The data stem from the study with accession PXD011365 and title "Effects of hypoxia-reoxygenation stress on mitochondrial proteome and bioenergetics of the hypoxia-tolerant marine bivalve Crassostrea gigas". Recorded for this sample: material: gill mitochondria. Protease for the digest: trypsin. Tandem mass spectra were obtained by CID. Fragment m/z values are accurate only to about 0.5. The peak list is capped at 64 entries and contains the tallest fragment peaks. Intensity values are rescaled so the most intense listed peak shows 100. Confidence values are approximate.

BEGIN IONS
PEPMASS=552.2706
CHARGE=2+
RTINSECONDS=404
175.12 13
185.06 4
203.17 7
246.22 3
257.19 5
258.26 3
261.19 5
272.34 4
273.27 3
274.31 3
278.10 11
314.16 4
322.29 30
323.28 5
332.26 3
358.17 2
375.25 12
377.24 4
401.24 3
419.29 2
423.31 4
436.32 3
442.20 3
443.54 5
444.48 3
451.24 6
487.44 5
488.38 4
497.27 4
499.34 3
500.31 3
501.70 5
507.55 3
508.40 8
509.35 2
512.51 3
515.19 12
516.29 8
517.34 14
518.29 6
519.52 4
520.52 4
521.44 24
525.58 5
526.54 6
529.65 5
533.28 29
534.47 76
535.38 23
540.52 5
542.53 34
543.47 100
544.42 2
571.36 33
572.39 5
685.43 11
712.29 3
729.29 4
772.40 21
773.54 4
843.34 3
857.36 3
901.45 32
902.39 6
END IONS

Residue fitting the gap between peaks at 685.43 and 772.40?
The match is serine (S): gap 86.97, residue mass 87.03.

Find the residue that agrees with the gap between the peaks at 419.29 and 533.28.
Taking the difference yields 113.99, in agreement with asparagine (N), residue mass 114.04.

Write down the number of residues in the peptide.
10 amino acid residues.

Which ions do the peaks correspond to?
y2 +NK = 261.19, y3 +N = 375.25, y5 +PV = 571.36, y6 +N = 685.43, y7 +S = 772.40, y8 +E = 901.45, b2 +TT = 203.17, b3 +E = 332.26, b4 +S = 419.29, b5 +N = 533.28, b7 +PV = 729.29, b8 +N = 843.34, y3-NH3 = 358.17, b2-H2O = 185.06, b3-H2O = 314.16, b4-H2O = 401.24, b5-H2O = 515.19, b7-NH3 = 712.29, a2 = 175.12, prec-H2O++ = 543.47, y5 13C = 572.39, y7 13C = 773.54, y8 13C = 902.39

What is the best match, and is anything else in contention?
TTESNPVNNK
Estimated confidence: secure